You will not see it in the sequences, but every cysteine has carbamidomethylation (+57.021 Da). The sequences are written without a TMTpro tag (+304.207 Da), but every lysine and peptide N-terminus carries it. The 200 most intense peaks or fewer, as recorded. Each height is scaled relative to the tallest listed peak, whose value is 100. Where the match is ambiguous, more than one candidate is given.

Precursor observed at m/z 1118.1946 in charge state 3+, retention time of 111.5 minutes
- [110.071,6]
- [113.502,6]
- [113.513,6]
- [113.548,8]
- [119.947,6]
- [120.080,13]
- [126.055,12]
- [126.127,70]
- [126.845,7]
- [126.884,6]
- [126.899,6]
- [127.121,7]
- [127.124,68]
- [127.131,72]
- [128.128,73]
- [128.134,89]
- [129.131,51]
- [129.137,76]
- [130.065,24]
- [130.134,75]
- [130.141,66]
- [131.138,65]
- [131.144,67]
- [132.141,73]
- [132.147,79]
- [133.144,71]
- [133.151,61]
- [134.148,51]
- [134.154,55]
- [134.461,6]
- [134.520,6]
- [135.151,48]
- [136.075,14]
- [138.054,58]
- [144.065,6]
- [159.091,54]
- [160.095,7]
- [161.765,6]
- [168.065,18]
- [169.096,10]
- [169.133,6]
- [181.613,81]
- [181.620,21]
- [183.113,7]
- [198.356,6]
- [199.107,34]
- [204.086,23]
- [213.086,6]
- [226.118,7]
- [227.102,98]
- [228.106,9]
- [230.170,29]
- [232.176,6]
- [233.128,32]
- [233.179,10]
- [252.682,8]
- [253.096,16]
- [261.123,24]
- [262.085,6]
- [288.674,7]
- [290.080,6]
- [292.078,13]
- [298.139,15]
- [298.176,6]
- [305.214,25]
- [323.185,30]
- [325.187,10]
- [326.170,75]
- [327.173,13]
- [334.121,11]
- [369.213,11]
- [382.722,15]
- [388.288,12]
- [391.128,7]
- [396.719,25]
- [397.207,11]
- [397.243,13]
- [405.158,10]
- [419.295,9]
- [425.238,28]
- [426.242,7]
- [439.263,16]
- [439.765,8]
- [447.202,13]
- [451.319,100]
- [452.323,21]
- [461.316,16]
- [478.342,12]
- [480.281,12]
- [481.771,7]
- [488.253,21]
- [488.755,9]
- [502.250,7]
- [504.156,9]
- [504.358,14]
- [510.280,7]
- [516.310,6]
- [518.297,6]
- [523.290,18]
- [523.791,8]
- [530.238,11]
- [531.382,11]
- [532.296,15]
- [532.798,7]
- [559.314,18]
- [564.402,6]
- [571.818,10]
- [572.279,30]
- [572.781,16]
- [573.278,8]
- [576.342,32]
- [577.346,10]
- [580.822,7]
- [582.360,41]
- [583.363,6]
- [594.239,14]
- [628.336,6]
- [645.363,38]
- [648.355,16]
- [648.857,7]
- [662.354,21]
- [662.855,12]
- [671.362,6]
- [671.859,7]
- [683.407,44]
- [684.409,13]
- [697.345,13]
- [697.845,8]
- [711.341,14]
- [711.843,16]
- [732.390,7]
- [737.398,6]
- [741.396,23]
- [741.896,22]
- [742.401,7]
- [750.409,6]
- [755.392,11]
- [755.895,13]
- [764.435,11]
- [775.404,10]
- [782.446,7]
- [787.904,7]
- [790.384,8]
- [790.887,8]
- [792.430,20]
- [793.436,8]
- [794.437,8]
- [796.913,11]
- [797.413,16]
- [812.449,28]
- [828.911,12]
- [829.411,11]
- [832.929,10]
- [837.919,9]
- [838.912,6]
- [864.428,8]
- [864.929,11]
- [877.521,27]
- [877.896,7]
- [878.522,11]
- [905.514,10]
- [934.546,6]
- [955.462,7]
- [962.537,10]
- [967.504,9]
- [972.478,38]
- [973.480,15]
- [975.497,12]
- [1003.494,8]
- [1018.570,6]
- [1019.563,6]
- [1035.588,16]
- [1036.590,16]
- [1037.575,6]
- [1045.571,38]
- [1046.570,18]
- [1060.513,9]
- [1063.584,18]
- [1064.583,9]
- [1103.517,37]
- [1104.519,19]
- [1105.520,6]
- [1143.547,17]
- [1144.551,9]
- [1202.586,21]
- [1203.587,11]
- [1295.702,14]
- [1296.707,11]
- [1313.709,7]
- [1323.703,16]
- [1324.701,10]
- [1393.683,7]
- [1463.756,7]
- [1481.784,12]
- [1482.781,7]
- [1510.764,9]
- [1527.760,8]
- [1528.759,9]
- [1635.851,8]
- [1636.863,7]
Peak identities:
m/z 451.319: y1
m/z 582.360: y2
m/z 683.407: y3
m/z 812.449: y4
m/z 972.478: y5
m/z 1103.517: y6
m/z 1202.586: y7
m/z 1527.760: y10
m/z 461.316: b1
m/z 576.342: b2
m/z 288.674: b2^2+
m/z 1003.494: b5
m/z 502.250: b5^2+
m/z 1060.513: b6
m/z 711.341: b9^2+
m/z 877.896: b11^2+
m/z 794.437: y4-H2O
m/z 955.462: y5-NH3
m/z 559.314: b2-NH3
m/z 645.363: b3-H3PO4
m/z 323.185: b3-H3PO4^2+
m/z 792.430: b4-H3PO4
m/z 396.719: b4-H3PO4^2+
m/z 905.514: b5-H3PO4
m/z 962.537: b6-H3PO4
m/z 481.771: b6-H3PO4^2+
m/z 1063.584: b7-H3PO4
m/z 1143.547: b7-H2O
m/z 532.296: b7-H3PO4^2+
m/z 572.279: b7-H2O^2+
m/z 580.822: b8-H3PO4^2+
m/z 1323.703: b9-H3PO4
m/z 662.354: b9-H3PO4^2+
m/z 755.392: b10-H3PO4^2+
m/z 828.911: b11-H3PO4^2+
m/z 864.428: b12-H3PO4^2+
m/z 975.497: a5
m/z 298.139: internal APE
m/z 326.170: internal PEV
m/z 369.213: internal IGTP
m/z 391.128: internal CET
m/z 397.207: internal APEV
m/z 405.158: internal WM[Oxidation]A
m/z 425.238: internal PEVV
m/z 447.202: internal PYW
m/z 594.239: internal PYWM[Oxidation]
m/z 120.080: imm. F
m/z 136.075: imm. Y
m/z 159.091: imm. W
m/z 305.214: tag ion
m/z 126.127: tag reporter
m/z 127.121: tag reporter
m/z 127.124: tag reporter
m/z 127.131: tag reporter
m/z 128.128: tag reporter
m/z 128.134: tag reporter
m/z 129.131: tag reporter
m/z 129.137: tag reporter
m/z 130.134: tag reporter
m/z 130.141: tag reporter
m/z 131.138: tag reporter
m/z 131.144: tag reporter
m/z 132.141: tag reporter
m/z 132.147: tag reporter
m/z 133.144: tag reporter
m/z 133.151: tag reporter
m/z 134.148: tag reporter
m/z 134.154: tag reporter
m/z 135.151: tag reporter
m/z 160.095: imm. W isotope
m/z 327.173: internal PEV isotope
m/z 426.242: internal PEVV isotope
m/z 452.323: y1 isotope
m/z 532.798: b7-H3PO4^2+ isotope
m/z 572.781: b7-H2O^2+ isotope
m/z 573.278: b7-H2O^2+ 2nd isotope
m/z 577.346: b2 isotope
m/z 583.363: y2 isotope
m/z 662.855: b9-H3PO4^2+ isotope
m/z 684.409: y3 isotope
m/z 711.843: b9^2+ isotope
m/z 755.895: b10-H3PO4^2+ isotope
m/z 793.436: b4-H3PO4 isotope
m/z 829.411: b11-H3PO4^2+ isotope
m/z 864.929: b12-H3PO4^2+ isotope
m/z 973.480: y5 isotope
m/z 1064.583: b7-H3PO4 isotope
m/z 1104.519: y6 isotope
m/z 1105.520: y6 2nd isotope
m/z 1144.551: b7-H2O isotope
m/z 1203.587: y7 isotope
m/z 1324.701: b9-H3PO4 isotope
m/z 1528.759: y10 isotope
Sequence: RDS[Phospho]FIGTPYWM[Oxidation]APEVVMCETMK, probability 0.99
PTMs: phosphorylation on S3 and oxidation on M11; Intensity explained: 65%; Protein match: Serine/threonine-protein kinase 10 (STK10, O94804); Location: 189-210; Organism: Homo sapiens; Observed mass: 3351.562 Da; Stretches of unproven order: S3-I5, T7-Y9, W10-M11, P13-V15

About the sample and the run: Origin (species): Homo sapiens. Conditions of this sample: strain: RPE1; material: cells; tmt mix: wild type and Cdh1 mutant, barasertib and untreated. Proteolytic enzyme: trypsin. The mass spectrometer used was Orbitrap Eclipse, with HCD as the fragmentation method.